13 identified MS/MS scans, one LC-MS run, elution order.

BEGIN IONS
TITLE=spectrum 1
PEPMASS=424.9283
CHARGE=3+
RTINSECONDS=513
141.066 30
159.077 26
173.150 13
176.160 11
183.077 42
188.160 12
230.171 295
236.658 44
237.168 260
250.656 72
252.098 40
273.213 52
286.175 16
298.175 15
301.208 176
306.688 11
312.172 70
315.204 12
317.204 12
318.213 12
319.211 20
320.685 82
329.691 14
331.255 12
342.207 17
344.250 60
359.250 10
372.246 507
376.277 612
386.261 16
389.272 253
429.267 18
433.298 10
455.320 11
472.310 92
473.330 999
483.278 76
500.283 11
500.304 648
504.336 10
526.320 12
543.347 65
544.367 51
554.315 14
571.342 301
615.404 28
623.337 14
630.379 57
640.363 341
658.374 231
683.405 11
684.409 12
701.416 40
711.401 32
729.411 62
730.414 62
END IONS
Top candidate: [TMT6plex]-AAQASAAPK[TMT6plex]
Match probability: 0.99
Formula: C50[13C]8H99N13[15N]2O16
Precursor neutral mass: 1271.763 Da
Fragment matches:
141.066 → AS-H2O internal
159.077 → AS internal
230.171 → tag ion
237.168 → y2 2+
273.213 → a1
301.208 → b1
344.250 → a2
359.250 → y1-NH3
372.246 → b2
376.277 → y1
455.320 → y2-H2O
472.310 → a3
473.330 → y2
483.278 → b3-NH3
500.304 → b3
543.347 → a4
544.367 → y3
554.315 → b4-NH3
571.342 → b4
615.404 → y4
630.379 → a5
640.363 → b5-H2O
658.374 → b5
701.416 → a6
711.401 → b6-H2O
729.411 → b6

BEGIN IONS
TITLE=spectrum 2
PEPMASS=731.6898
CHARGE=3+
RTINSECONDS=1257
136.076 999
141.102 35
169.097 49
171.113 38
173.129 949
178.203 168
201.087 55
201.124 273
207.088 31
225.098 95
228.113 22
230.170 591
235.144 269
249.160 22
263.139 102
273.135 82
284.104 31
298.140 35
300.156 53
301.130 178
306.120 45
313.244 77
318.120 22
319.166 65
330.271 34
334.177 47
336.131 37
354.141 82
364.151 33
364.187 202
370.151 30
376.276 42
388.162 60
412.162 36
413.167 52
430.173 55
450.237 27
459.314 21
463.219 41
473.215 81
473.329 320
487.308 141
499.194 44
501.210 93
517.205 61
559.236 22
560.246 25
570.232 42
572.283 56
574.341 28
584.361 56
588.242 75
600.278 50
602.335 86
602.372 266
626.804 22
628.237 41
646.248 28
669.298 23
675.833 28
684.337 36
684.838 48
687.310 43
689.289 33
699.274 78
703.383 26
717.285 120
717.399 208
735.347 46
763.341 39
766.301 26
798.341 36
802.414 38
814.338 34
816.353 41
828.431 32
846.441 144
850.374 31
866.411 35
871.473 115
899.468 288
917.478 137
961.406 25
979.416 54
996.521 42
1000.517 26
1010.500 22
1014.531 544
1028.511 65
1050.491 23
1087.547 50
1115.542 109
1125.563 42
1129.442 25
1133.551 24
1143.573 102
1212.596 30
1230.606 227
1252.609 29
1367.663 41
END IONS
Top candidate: SLYVAEYHSEPAEDEK[TMT6plex]P
Match probability: 0.99
Formula: C95[13C]4H146N21[15N]O34
Precursor neutral mass: 2192.048 Da
Fragment matches:
136.076 → imm Y
141.102 → PA-CO internal
169.097 → PA internal
171.113 → VA internal
173.129 → a2
201.087 → AE internal
201.124 → b2
207.088 → HS-H2O internal
225.098 → HS internal
230.170 → tag ion
235.144 → YV-CO internal
263.139 → YV internal
273.135 → YH-CO internal
298.140 → EPA internal
300.156 → VAE internal
301.130 → YH internal
334.177 → YVA internal
336.131 → HSE-H2O internal
354.141 → HSE internal
364.151 → AEY internal
364.187 → b3
370.151 → YHS-H2O internal
388.162 → YHS internal
412.162 → EYH-H2O internal
413.167 → PAED internal
430.173 → EYH internal
450.237 → y6-H2O 2+
459.314 → EK[TMT6plex]-CO internal
463.219 → YVAE internal
473.329 → y2
487.308 → EK[TMT6plex] internal
501.210 → AEYH internal
517.205 → EYHS internal
584.361 → y3-H2O
602.335 → DEK[TMT6plex] internal
602.372 → y3
684.337 → y10 2+
684.838 → y10 2+ 13C
717.399 → y4
828.431 → y5-H2O
846.441 → y5
899.468 → y6-H2O
917.478 → y6
996.521 → y7-H2O
1014.531 → y7
1050.491 → b9
1125.563 → y8-H2O
1143.573 → y8
1212.596 → y9-H2O
1230.606 → y9
1367.663 → y10

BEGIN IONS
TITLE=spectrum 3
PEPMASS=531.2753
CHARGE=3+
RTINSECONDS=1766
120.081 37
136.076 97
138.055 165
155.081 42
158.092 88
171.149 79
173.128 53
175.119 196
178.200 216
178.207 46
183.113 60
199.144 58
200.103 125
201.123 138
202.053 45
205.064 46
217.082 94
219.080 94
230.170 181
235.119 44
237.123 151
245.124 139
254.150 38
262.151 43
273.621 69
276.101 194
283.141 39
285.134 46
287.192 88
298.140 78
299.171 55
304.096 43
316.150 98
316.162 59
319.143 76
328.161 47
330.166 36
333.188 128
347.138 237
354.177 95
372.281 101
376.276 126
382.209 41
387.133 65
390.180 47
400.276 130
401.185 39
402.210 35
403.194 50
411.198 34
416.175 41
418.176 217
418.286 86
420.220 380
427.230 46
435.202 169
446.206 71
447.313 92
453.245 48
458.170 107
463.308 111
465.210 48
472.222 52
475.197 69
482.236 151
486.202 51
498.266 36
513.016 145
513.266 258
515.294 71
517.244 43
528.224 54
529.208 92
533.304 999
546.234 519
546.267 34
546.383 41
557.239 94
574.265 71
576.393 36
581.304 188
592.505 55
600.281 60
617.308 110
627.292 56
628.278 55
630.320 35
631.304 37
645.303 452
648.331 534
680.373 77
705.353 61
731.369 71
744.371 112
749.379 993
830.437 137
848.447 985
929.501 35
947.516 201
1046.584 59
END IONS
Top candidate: AM[Oxidation]GAAQVVVTDLSASR
Match probability: 0.99
Formula: C65H114N20O24S
Precursor neutral mass: 1590.804 Da
Fragment matches:
155.081 → b2-CH4SO
158.092 → y1-NH3
171.149 → VV-CO internal
173.128 → VT-CO internal
175.119 → y1
183.113 → VT-H2O internal
199.144 → VV internal
200.103 → AQ internal
201.123 → VT internal
205.064 → M[Oxidation]G internal
217.082 → TD internal
219.080 → b2
245.124 → y2-NH3
262.151 → y2
276.101 → b3
283.141 → b4-CH4SO
298.140 → VTD-H2O internal
299.171 → AQV internal
316.150 → VTD internal
316.162 → y3-NH3
319.143 → a4
328.161 → GAAQ internal
330.166 → TDL internal
333.188 → y3
347.138 → b4
354.177 → b5-CH4SO
390.180 → a5
402.210 → y4-H2O
403.194 → y4-NH3
418.176 → b5
420.220 → y4
482.236 → b6-CH4SO
515.294 → y5-H2O
528.224 → b6-H2O
529.208 → b6-NH3
533.304 → y5
546.234 → b6
581.304 → b7-CH4SO
617.308 → a7
627.292 → b7-H2O
628.278 → b7-NH3
630.320 → y6-H2O
631.304 → y6-NH3
645.303 → b7
648.331 → y6
680.373 → b8-CH4SO
731.369 → y7-H2O
744.371 → b8
749.379 → y7
830.437 → y8-H2O
848.447 → y8
929.501 → y9-H2O
947.516 → y9
1046.584 → y10

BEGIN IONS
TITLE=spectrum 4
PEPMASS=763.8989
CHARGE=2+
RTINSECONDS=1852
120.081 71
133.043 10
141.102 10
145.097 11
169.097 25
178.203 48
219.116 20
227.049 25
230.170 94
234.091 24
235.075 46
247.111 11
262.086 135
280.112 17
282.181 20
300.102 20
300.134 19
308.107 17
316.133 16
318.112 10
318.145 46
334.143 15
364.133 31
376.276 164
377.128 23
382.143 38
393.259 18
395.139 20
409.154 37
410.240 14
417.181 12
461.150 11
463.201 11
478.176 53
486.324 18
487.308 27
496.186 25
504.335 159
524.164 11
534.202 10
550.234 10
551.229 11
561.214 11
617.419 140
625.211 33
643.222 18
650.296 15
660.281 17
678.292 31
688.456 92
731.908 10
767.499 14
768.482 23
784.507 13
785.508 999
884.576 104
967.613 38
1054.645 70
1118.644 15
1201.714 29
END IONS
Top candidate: TC[Carbamidomethyl]FSM[Oxidation]VPALQK[TMT6plex]
Match probability: 0.99
Formula: C64[13C]4H112N15[15N]O19S2
Precursor neutral mass: 1525.783 Da
Fragment matches:
120.081 → imm F
133.043 → imm C(cam)
141.102 → PA-CO internal
169.097 → PA internal
219.116 → M[Oxidation]V-CO internal
230.170 → tag ion
234.091 → a2
235.075 → SM[Oxidation] internal
247.111 → M[Oxidation]V internal
262.086 → b2
280.112 → C[Carbamidomethyl]F-CO internal
282.181 → PAL internal
308.107 → C[Carbamidomethyl]F internal
316.133 → SM[Oxidation]V-H2O internal
334.143 → SM[Oxidation]V internal
364.133 → FSM[Oxidation]-H2O internal
376.276 → y1
377.128 → C[Carbamidomethyl]FS-H2O internal
382.143 → FSM[Oxidation] internal
393.259 → y5 2+
395.139 → C[Carbamidomethyl]FS internal
409.154 → b3
410.240 → PALQ internal
478.176 → b4-H2O
486.324 → y2-H2O
487.308 → y2-NH3
496.186 → b4
504.335 → y2
617.419 → y3
625.211 → b5-H2O
643.222 → b5
678.292 → b6-CH4SO
688.456 → y4
768.482 → y5-NH3
785.508 → y5
884.576 → y6
967.613 → y7-CH4SO
1054.645 → y8-CH4SO
1118.644 → y8
1201.714 → y9-CH4SO

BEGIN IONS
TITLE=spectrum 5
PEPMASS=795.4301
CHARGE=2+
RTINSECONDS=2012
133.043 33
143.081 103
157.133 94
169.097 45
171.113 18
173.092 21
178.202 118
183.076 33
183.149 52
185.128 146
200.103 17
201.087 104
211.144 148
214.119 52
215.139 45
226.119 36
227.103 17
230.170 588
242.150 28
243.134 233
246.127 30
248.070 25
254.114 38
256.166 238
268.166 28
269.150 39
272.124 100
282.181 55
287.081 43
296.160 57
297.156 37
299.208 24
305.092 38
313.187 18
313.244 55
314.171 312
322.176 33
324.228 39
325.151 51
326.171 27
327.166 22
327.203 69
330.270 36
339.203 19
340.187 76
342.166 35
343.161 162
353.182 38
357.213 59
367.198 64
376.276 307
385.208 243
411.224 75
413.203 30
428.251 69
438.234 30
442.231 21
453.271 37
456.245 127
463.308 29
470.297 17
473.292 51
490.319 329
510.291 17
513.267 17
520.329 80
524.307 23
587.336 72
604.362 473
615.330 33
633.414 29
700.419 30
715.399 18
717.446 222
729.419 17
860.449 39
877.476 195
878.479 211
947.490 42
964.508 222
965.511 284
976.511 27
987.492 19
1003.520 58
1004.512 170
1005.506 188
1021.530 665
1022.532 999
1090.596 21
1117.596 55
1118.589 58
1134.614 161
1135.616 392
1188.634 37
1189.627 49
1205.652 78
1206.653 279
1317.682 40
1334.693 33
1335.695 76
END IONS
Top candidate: AALEALGSC[Carbamidomethyl]LNNK[TMT6plex]
Match probability: 0.99
Formula: C64[13C]4H117N18[15N]O22S
Precursor neutral mass: 1588.846 Da
Fragment matches:
133.043 → imm C(cam)
143.081 → b2
230.170 → tag ion
242.150 → ALG internal
256.166 → b3
287.081 → GSC[Carbamidomethyl]-H2O internal
296.160 → ALE-H2O internal
305.092 → GSC[Carbamidomethyl] internal
314.171 → ALE internal
357.213 → a4
367.198 → b4-H2O
376.276 → y1
385.208 → b4
428.251 → a5
438.234 → b5-H2O
456.245 → b5
473.292 → y2-NH3
490.319 → y2
587.336 → y3-NH3
604.362 → y3
700.419 → y4-NH3
717.446 → y4
860.449 → y5-NH3
877.476 → y5
878.479 → y5 13C
947.490 → y6-NH3
964.508 → y6
1003.520 → y7-H2O
1004.512 → y7-NH3
1005.506 → y7-NH3 13C
1021.530 → y7
1117.596 → y8-NH3
1118.589 → y8-NH3 13C
1134.614 → y8
1188.634 → y9-NH3
1189.627 → y9-NH3 13C
1205.652 → y9
1334.693 → y10

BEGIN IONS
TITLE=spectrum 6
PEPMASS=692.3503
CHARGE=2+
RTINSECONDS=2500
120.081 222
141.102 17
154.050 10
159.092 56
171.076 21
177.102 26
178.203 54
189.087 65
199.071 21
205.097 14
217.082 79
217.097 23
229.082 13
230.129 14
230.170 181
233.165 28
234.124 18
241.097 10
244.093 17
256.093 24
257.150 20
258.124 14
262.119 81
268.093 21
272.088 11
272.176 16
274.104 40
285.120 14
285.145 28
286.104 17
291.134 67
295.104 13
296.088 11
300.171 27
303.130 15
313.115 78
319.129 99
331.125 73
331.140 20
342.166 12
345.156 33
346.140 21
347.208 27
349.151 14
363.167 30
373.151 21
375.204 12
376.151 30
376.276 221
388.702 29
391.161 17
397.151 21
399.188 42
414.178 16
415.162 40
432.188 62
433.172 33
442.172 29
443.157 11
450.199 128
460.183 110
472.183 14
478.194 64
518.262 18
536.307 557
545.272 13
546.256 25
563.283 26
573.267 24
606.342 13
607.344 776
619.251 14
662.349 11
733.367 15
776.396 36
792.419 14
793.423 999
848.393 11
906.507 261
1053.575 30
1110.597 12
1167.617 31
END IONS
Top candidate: SEGGFIWAC[Carbamidomethyl]K[TMT6plex]
Match probability: 0.99
Formula: C60[13C]4H95N14[15N]O17S
Precursor neutral mass: 1382.686 Da
Fragment matches:
120.081 → imm F
159.092 → imm W
177.102 → GF-CO internal
189.087 → a2
199.071 → b2-H2O
205.097 → GF internal
217.082 → b2
230.129 → WA-CO internal
230.170 → tag ion
244.093 → EGG internal
256.093 → b3-H2O
258.124 → WA internal
262.119 → GGF internal
272.176 → IW-CO internal
274.104 → b3
300.171 → IW internal
303.130 → a4
313.115 → b4-H2O
331.125 → b4
375.204 → GGFI internal
376.276 → y1
391.161 → EGGF internal
450.199 → a5
460.183 → b5-H2O
478.194 → b5
536.307 → y2
573.267 → b6-H2O
607.344 → y3
776.396 → y4-NH3
793.423 → y4
848.393 → b8
906.507 → y5
1053.575 → y6
1110.597 → y7
1167.617 → y8

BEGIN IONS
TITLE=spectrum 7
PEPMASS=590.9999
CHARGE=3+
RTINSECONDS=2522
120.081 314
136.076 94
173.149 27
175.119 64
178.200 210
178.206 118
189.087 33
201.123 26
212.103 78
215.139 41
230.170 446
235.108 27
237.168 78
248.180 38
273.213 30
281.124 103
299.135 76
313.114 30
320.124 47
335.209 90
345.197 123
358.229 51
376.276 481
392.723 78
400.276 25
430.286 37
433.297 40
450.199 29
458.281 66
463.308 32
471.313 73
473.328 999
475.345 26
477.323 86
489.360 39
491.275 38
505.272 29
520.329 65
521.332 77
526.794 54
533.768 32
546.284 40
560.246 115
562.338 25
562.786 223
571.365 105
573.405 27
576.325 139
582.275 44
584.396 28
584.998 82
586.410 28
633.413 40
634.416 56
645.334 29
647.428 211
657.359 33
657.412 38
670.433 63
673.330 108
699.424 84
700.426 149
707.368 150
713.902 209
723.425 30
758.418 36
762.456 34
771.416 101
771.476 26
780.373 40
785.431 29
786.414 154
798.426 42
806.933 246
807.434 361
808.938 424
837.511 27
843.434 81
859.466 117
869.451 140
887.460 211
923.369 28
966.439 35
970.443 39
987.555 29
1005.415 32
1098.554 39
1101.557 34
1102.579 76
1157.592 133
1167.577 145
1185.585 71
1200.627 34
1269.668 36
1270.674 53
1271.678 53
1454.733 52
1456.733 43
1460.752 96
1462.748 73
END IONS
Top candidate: [TMT6plex]-DILVTSEDGITK[TMT6plex] with a sodium ion in place of a proton (+21.982 Da); the site is not settled
Match probability: 0.90
Precursor neutral mass: 1769.978 Da
Fragment matches:
230.170 → tag ion
345.197 → b1
376.276 → y1
392.723 → y5 2+
430.286 → a2
458.281 → b2
477.323 → y2
571.365 → b3
584.998 → parent-H2O 3+
647.428 → y4
657.359 → y10 2+
670.433 → b4
713.902 → y11 2+
771.476 → b5
987.555 → b7
1101.557 → y8
1200.627 → y9

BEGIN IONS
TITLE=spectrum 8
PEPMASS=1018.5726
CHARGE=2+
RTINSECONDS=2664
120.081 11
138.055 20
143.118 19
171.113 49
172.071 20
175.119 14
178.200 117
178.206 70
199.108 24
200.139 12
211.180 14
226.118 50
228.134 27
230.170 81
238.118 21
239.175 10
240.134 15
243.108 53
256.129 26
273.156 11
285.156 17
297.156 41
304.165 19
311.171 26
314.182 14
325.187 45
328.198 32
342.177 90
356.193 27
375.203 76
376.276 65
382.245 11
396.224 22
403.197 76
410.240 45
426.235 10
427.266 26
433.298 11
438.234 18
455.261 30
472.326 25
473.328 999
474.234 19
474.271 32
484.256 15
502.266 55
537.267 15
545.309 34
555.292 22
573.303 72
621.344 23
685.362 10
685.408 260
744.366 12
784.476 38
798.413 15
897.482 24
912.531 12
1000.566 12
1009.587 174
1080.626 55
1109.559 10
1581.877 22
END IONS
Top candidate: VAGNIPTGFVAPQVPDPK[TMT6plex]
Match probability: 0.99
Formula: C91[13C]4H151N22[15N]O26
Precursor neutral mass: 2035.131 Da
Fragment matches:
120.081 → imm F
143.118 → a2
171.113 → b2
172.071 → GN internal
199.108 → PT internal
200.139 → a3
226.118 → PQ internal
228.134 → b3
230.170 → tag ion
238.118 → PTG-H2O internal
243.108 → AGN internal
256.129 → PTG internal
285.156 → GNI internal
297.156 → APQ internal
304.165 → GFV internal
314.182 → a4
325.187 → NIP internal
342.177 → b4
356.193 → AGNI internal
375.203 → GFVA internal
376.276 → y1
396.224 → VAPQ internal
403.197 → PTGF internal
426.235 → NIPT internal
427.266 → a5
438.234 → b5-NH3
455.261 → b5
473.328 → y2
502.266 → PTGFV internal
537.267 → PQVPD internal
573.303 → PTGFVA internal
685.408 → y4
784.476 → y5
912.531 → y6
1009.587 → y7
1080.626 → y8
1581.877 → y13

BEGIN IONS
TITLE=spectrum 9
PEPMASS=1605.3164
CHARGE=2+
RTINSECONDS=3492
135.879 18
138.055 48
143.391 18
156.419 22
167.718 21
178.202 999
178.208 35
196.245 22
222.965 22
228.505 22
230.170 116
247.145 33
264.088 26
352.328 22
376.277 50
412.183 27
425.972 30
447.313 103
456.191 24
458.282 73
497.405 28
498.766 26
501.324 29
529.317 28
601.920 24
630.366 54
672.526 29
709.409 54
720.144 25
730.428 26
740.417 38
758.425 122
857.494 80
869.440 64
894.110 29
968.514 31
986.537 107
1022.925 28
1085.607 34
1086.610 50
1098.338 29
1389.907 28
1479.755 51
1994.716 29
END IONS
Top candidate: [TMT6plex]-IDATQVEVNPFGETPEGQVVC[Carbamidomethyl]FDAK[TMT6plex] at M+1
Match probability: 0.95
Formula: C136[13C]8H224N32[15N]2O46S
Precursor neutral mass: 3208.618 Da (M+1 peak)
Fragment matches:
230.170 → tag ion
376.277 → y1
412.183 → PEGQ internal
447.313 → y2
458.282 → b2
501.324 → a3
529.317 → b3
630.366 → b4
709.409 → y4
730.428 → a5
740.417 → b5-H2O
758.425 → b5
857.494 → b6
869.440 → y5
968.514 → y6
986.537 → b7
1085.607 → b8
1086.610 → b8 13C

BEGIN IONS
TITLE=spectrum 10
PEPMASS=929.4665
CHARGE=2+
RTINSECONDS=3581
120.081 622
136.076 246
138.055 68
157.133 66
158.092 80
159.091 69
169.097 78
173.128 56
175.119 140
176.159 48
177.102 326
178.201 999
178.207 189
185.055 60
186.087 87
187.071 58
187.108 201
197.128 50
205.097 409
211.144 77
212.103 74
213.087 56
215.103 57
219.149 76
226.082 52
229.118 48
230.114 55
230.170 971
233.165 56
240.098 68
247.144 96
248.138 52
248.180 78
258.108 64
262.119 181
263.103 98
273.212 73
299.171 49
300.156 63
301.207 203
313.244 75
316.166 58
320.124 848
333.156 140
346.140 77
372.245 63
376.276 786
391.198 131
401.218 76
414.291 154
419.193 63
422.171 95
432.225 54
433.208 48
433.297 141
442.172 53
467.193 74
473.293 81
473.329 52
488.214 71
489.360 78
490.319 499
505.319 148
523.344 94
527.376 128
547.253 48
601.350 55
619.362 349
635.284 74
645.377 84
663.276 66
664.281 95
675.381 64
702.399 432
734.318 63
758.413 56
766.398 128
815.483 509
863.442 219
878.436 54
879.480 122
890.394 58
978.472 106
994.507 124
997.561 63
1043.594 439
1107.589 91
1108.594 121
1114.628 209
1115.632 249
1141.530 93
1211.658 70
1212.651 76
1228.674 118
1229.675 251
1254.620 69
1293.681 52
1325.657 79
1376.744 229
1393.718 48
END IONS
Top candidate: GFDVFNALDLM[Oxidation]ENK[TMT6plex]
Match probability: 0.99
Formula: C80[13C]4H129N18[15N]O26S
Precursor neutral mass: 1856.918 Da
Fragment matches:
120.081 → imm F
177.102 → a2
205.097 → b2
230.170 → tag ion
299.171 → NAL internal
300.156 → ALD internal
320.124 → b3
333.156 → FNA internal
376.276 → y1
391.198 → a4
419.193 → b4
432.225 → VFNA internal
473.293 → y2-NH3
490.319 → y2
601.350 → y3-H2O
619.362 → y3
663.276 → b6-NH3
702.399 → y4-CH4SO
734.318 → b7-NH3
766.398 → y4
815.483 → y5-CH4SO
879.480 → y5
994.507 → y6
1043.594 → y7-CH4SO
1107.589 → y7
1108.594 → y7 13C
1114.628 → y8-CH4SO
1115.632 → y8-CH4SO 13C
1228.674 → y9-CH4SO

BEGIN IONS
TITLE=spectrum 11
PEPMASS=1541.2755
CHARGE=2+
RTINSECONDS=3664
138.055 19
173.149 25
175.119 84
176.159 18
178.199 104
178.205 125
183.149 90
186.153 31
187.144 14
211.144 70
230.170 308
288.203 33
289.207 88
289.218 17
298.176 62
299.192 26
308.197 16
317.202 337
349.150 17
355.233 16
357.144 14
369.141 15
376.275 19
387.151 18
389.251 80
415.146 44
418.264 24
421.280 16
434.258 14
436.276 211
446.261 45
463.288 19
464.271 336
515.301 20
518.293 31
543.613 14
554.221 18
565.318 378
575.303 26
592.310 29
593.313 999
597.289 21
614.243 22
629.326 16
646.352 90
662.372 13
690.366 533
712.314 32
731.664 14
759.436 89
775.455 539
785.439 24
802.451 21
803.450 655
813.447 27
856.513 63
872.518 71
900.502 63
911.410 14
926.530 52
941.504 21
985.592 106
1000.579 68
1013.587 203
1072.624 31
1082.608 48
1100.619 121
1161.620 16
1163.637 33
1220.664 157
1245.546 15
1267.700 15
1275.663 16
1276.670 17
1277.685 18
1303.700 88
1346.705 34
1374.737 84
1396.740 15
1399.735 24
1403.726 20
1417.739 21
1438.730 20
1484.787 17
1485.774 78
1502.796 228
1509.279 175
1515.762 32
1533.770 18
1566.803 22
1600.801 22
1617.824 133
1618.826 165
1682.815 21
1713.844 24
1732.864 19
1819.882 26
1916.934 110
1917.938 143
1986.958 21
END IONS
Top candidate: [TMT6plex]-SFEPLPISPSDDQAM[Oxidation]GYQLLQETIR at M+1
Match probability: 0.99
Formula: C133[13C]4H215N32[15N]O45S
Precursor neutral mass: 3080.536 Da (M+1 peak)
Fragment matches:
175.119 → y1
183.149 → PL-CO internal
211.144 → PL internal
230.170 → tag ion
288.203 → y2
289.207 → a1
298.176 → PIS internal
308.197 → PLP internal
317.202 → b1
349.150 → GYQ internal
355.233 → QLL internal
387.151 → SPSD internal
389.251 → y3
415.146 → PSDD internal
421.280 → PLPI internal
436.276 → a2
446.261 → b2-H2O
464.271 → b2
518.293 → y4
565.318 → a3
575.303 → b3-H2O
593.313 → b3
597.289 → PISPSD internal
614.243 → PSDDQA internal
629.326 → y5-NH3
646.352 → y5
662.372 → a4
690.366 → b4
759.436 → y6
775.455 → a5
785.439 → b5-H2O
803.450 → b5
872.518 → y7
900.502 → b6
985.592 → a7
1000.579 → y8
1013.587 → b7
1072.624 → a8
1082.608 → b8-H2O
1100.619 → b8
1163.637 → y9
1220.664 → y10
1303.700 → y11-CH4SO
1374.737 → y12-CH4SO
1399.735 → b11
1438.730 → y12
1502.796 → y13-CH4SO
1566.803 → y13
1617.824 → y14-CH4SO
1618.826 → y14-CH4SO 13C
1713.844 → b14
1819.882 → y16-CH4SO
1916.934 → y17-CH4SO
1917.938 → y17-CH4SO 13C

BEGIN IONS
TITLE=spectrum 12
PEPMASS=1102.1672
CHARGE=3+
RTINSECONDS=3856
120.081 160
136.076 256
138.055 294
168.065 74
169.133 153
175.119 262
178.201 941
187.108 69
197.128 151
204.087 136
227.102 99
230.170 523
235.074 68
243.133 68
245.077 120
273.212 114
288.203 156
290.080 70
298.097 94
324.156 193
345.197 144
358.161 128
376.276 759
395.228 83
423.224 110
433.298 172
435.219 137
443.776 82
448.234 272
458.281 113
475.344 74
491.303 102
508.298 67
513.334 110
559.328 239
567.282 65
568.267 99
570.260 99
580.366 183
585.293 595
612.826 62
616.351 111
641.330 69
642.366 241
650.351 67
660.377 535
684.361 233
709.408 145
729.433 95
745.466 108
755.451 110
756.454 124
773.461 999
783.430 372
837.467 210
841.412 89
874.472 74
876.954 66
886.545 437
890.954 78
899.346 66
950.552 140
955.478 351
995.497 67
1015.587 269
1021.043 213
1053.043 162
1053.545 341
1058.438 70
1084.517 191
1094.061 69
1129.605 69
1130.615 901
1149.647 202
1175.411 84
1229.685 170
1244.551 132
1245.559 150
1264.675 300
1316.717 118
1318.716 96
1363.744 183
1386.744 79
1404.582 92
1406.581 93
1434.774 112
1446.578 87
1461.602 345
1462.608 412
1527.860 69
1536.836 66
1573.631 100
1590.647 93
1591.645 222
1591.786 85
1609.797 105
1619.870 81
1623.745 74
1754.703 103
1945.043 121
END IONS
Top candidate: [TMT6plex]-DLTTLLEDVSSM[Oxidation]YEGC[Carbamidomethyl]C[Carbamidomethyl]EGDVVHC[Carbamidomethyl]IR at M+1
Match probability: 0.99
Formula: C133[13C]4H220N35[15N]O50S4
Precursor neutral mass: 3303.480 Da (M+1 peak)
Fragment matches:
136.076 → imm Y
175.119 → y1
187.108 → VS internal
230.170 → tag ion
235.074 → SM[Oxidation] internal
243.133 → LE internal
245.077 → ED internal
288.203 → y2
290.080 → C[Carbamidomethyl]E internal
298.097 → HC[Carbamidomethyl] internal
345.197 → b1
358.161 → LED internal
448.234 → y3
458.281 → b2
559.328 → b3
567.282 → y4-H2O
568.267 → y4-NH3
585.293 → y4
642.366 → b4-H2O
660.377 → b4
684.361 → y5
745.466 → a5
755.451 → b5-H2O
756.454 → b5-H2O 13C
773.461 → b5
783.430 → y6
886.545 → b6
955.478 → y8
1015.587 → b7
1084.517 → y9
1130.615 → b8
1229.685 → b9
1244.551 → y10
1245.559 → y10 13C
1316.717 → b10
1404.582 → y11
1461.602 → y12
1462.608 → y12 13C
1573.631 → y13-NH3
1590.647 → y13
1591.645 → y13 13C

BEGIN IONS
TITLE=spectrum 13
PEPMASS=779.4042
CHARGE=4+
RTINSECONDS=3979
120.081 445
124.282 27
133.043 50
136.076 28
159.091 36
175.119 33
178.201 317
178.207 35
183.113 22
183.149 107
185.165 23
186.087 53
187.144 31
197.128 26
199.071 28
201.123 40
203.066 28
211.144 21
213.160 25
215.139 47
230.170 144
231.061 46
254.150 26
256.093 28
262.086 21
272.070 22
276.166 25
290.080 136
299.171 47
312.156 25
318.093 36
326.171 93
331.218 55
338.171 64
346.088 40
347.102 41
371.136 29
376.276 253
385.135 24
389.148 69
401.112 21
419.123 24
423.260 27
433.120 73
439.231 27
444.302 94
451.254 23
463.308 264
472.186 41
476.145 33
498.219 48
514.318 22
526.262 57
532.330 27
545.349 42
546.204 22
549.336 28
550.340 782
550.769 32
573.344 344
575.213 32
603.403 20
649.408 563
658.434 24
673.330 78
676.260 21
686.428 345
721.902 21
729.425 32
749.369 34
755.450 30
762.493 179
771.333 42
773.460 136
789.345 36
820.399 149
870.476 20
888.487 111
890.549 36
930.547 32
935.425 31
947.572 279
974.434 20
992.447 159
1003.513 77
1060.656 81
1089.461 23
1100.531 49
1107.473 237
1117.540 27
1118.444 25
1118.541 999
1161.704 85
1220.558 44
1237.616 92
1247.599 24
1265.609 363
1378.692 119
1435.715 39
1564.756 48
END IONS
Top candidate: [TMT6plex]-TIELSDDDFLGEC[Carbamidomethyl]EVTLGQIVSSK[TMT6plex] at M+1
Match probability: 0.99
Formula: C129[13C]8H223N29[15N]2O48S
Precursor neutral mass: 3113.588 Da (M+1 peak)
Fragment matches:
120.081 → imm F
133.043 → imm C(cam)
183.113 → LS-H2O internal
185.165 → IV-CO internal
186.087 → GQ internal
187.144 → TL-CO internal
197.128 → TL-H2O internal
201.123 → LS internal
203.066 → SD internal
213.160 → IV internal
215.139 → TL internal
230.170 → tag ion
231.061 → DD internal
262.086 → EC[Carbamidomethyl]-CO internal
272.070 → EC[Carbamidomethyl]-H2O internal
290.080 → EC[Carbamidomethyl] internal
299.171 → LGQ internal
318.093 → SDD internal
331.218 → b1
346.088 → DDD internal
347.102 → GEC[Carbamidomethyl] internal
371.136 → C[Carbamidomethyl]EV-H2O internal
376.276 → y1
389.148 → C[Carbamidomethyl]EV internal
401.112 → EC[Carbamidomethyl]E-H2O internal
419.123 → EC[Carbamidomethyl]E internal
433.120 → SDDD internal
444.302 → b2
463.308 → y2
476.145 → GEC[Carbamidomethyl]E internal
532.330 → y3-H2O
545.349 → a3
550.340 → y3
573.344 → b3
649.408 → y4
658.434 → a4
686.428 → b4
755.450 → b5-H2O
762.493 → y5
773.460 → b5
870.476 → b6-H2O
888.487 → b6
890.549 → y6
930.547 → y7-NH3
947.572 → y7
1003.513 → b7
1060.656 → y8
1100.531 → b8-H2O
1118.541 → b8
1161.704 → y9
1237.616 → a9
1247.599 → b9-H2O
1265.609 → b9
1378.692 → b10
1435.715 → b11
1564.756 → b12

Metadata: The analysed material came from Mus musculus. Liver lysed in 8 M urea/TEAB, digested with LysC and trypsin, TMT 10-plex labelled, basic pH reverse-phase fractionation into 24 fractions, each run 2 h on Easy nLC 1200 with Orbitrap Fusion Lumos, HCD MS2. Sample details: run type: fraction series; material: liver; genotype: Hlcs floxed; time: 24 h fasted; tmt mix: eGFP-injected control and iCre-injected Hlcs liver knockout; fraction: 1. Cleaved with trypsin. MS2 spectra: HCD, acquired on Orbitrap Fusion Lumos.